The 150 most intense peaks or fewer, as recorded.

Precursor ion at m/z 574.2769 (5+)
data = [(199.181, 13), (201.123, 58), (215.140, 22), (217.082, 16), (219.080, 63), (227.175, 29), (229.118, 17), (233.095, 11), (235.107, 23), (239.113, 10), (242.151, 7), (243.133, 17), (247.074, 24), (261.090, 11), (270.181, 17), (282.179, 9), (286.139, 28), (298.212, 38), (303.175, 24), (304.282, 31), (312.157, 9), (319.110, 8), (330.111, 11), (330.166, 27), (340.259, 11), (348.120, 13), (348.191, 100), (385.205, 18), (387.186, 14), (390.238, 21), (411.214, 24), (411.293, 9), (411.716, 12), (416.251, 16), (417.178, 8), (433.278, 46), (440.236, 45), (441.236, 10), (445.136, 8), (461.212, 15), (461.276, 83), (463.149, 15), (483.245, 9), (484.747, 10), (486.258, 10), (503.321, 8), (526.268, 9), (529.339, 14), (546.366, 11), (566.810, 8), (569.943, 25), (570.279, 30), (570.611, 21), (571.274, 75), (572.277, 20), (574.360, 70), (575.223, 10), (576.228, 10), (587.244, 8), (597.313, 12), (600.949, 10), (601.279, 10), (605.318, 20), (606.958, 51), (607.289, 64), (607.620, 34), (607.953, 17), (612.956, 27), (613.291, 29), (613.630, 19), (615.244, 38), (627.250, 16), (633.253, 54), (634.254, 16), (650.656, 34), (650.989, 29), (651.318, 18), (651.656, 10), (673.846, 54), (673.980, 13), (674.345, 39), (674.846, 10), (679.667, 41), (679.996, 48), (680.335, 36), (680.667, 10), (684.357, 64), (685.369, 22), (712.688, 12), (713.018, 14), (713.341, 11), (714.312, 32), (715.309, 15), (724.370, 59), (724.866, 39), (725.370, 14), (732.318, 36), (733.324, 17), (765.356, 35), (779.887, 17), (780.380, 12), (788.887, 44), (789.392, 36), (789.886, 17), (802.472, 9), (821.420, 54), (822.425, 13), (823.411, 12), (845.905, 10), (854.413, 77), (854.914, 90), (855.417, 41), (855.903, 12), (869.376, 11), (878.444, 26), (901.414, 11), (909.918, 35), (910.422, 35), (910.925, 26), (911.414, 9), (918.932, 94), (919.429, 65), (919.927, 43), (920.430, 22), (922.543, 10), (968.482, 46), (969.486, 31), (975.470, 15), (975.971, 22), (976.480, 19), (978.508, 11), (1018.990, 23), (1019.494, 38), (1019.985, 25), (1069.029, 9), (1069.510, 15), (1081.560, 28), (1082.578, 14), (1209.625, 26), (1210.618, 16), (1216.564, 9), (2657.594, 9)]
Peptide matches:
1. DMTDLGVVSLEMETHQIFHLMHQR 0.99
Modifications: none
Molecular formula: C123H195N35O38S3
Precursor error: -2.9 ppm
Matched intensity: 70%
Backbone bonds with an ion: 21 of 23
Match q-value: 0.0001
Identified fragments:
| m/z | ion |
|---|---|
| 918.932 | y14++ |
| 854.914 | y13++ M+1 |
| 854.413 | y13++ |
| 571.274 | y4 |
| 919.429 | y14++ M+1 |
| 684.357 | y5 |
| 219.080 | a2 |
| 724.370 | y11++ |
| 201.123 | internal SL |
| 633.253 | b6 |
| 673.846 | y10++ |
| 821.420 | y6 |
| 679.996 | y16+++ M+1 |
| 968.482 | y7 |
| 440.236 | y3 |
| 788.887 | y12++ |
| 919.927 | y14++ M+2 |
| 855.417 | y13++ M+2 |
| 679.667 | y16+++ |
| 724.866 | y11++ M+1 |
| 674.345 | y10++ M+1 |
| 615.244 | b6-H2O |
| 1019.494 | y16++ M+1 |
| 732.318 | b7 |
| 789.392 | y12++ M+1 |
| 680.335 | y16+++ M+2 |
| 909.918 | y14-H2O++ |
| 910.422 | y14-H2O++ M+1 |
| 650.656 | y15+++ |
| 714.312 | b7-H2O |
| 969.486 | y7 M+1 |
| 570.279 | y13+++ M+1 |
| 613.291 | y14+++ M+1 |
| 650.989 | y15+++ M+1 |
| 1081.560 | y8 |
| 286.139 | y4++ |
| 330.166 | internal TDL |
| 612.956 | y14+++ |
| 1209.625 | y9 |
| 910.925 | y14-H2O++ M+2 |
| 569.943 | y13+++ |
| 411.214 | y6++ |
| 303.175 | y2 |
| 247.074 | b2 |
| 1018.990 | y16++ |
| 975.971 | y15++ M+1 |
| 215.140 | internal LE-CO |
| 920.430 | y14++ M+3 |
| 570.611 | y13+++ M+2 |
| 605.318 | y9++ |
| 572.277 | y4 M+1 |
| 976.480 | y15++ M+2 |
| 613.630 | y14+++ M+2 |
| 385.205 | internal DLGV |
| 651.318 | y15+++ M+2 |
| 789.886 | y12++ M+2 |
| 733.324 | b7 M+1 |
| 779.887 | y12-H2O++ |
| 270.181 | internal LGV |
| 243.133 | internal LE |
| 229.118 | internal DL |
| 634.254 | b6 M+1 |
| 1210.618 | y9 M+1 |
| 217.082 | internal TD |
| 463.149 | b4 |
| 715.309 | b7-H2O M+1 |
| 975.470 | y15++ |
| 387.186 | internal TDLG |
| 713.018 | y17+++ M+1 |
| 725.370 | y11++ M+2 |
| 348.120 | b3 |
| 822.425 | y6 M+1 |
| 712.688 | y17+++ |
| 411.716 | y6++ M+1 |
| 233.095 | internal MT |
| 261.090 | internal EM |
| 330.111 | b3-H2O |
| 680.667 | y16+++ M+3 |
| 651.656 | y15+++ M+3 |
| 674.846 | y10++ M+2 |
| 576.228 | b5 |
| 845.905 | y13-NH3++ |
| 441.236 | y3 M+1 |
| 484.747 | y7++ |
| 239.113 | internal TH |
| 312.157 | internal TDL-H2O |
| 483.245 | y11+++ |
| 526.268 | y12+++ |
| 445.136 | b4-H2O |
| 242.151 | internal QI |

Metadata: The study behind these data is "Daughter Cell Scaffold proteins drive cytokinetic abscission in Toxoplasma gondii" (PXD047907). The sample comes from Toxoplasma gondii GT1. Conditions of this sample: material: tachyzoites. The proteins had been digested by trypsin. Acquired on Q Exactive.